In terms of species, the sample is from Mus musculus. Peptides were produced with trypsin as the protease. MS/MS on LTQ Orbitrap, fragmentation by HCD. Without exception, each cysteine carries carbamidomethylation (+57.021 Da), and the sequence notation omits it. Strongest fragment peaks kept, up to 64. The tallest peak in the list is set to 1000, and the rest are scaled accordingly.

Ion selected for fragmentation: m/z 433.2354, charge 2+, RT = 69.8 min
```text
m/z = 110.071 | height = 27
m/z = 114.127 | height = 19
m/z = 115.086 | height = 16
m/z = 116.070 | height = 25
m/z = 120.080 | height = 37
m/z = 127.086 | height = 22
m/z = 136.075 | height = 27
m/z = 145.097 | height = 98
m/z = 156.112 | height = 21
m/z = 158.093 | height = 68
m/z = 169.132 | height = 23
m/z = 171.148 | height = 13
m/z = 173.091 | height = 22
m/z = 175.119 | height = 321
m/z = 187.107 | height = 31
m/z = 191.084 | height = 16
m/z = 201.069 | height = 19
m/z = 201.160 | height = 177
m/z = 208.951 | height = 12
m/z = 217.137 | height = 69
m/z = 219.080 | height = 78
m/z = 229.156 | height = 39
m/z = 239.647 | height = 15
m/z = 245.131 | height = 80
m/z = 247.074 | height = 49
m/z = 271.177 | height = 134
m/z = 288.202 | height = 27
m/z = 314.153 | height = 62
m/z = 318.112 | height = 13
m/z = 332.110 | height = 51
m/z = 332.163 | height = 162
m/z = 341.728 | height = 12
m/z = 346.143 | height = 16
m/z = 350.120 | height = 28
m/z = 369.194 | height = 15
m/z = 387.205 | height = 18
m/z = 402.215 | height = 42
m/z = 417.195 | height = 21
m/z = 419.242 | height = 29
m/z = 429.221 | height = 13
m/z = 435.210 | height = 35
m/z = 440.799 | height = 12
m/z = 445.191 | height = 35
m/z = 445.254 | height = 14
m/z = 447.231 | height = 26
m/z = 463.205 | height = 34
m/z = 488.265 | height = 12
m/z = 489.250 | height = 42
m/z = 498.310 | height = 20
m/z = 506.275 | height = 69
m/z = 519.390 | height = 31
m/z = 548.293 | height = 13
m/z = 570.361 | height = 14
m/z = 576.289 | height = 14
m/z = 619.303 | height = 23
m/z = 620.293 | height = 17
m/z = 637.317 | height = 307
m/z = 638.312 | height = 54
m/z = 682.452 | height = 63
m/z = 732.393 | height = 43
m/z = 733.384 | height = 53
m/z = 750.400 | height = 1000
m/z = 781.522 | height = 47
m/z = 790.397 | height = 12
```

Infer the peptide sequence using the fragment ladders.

Precursor (2+) at m/z 433.2354: neutral mass 864.456 Da.

With water plus a proton (19.018) as the starting point, the y ladder from the C-terminus reads:
y1 175.119: +156.101 = R
y2 288.202: +113.083 = L/I
y3 419.242: +131.040 = M
y4 506.275: +87.033 = S
y5 637.317: +131.042 = M
y6 750.400: +113.083 = L/I
Delta (MH+ - last y): 115.06 = S with the terminal +28.03

We read the b series from the N-terminus, starting from a proton (1.007):
b1 116.070: +115.063 = S with the terminal +28.03
b2 229.156: +113.086 = L/I
b4 447.231: +218.075 = a mass that would fit A + M(+15.99), or M + S
From the last b ion to the whole peptide (MH+ - H2O): 400.22 = an unresolved gap

The peptide matched here is (me2)-SLMSMIR; its mass is calculated as 864.456 Da. Caveat: nothing in these steps tells L from I.

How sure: 90%
Explained peaks: 750.400 y6; 175.119 y1; 637.317 y5; 201.160 a2; 332.163 int. LMS; 271.177 y2-17; 245.131 y4-17^2+; 219.080 int. MS; 506.275 y4; 158.093 y1-17; 314.153 int. LMS-18; 733.384 y6-17; 332.110 int. MSM-18; 732.393 y6-18; 489.250 y4-17; 402.215 y3-17; 229.156 b2; 463.205 int. LMSM; 419.242 y3; 350.120 int. MSM; 288.202 y2; 447.231 b4; 116.070 b1; 619.303 y5-18; 201.069 int. MS-18; 620.293 y5-17; 191.084 int. MS-28; 429.221 b4-18; 488.265 y4-18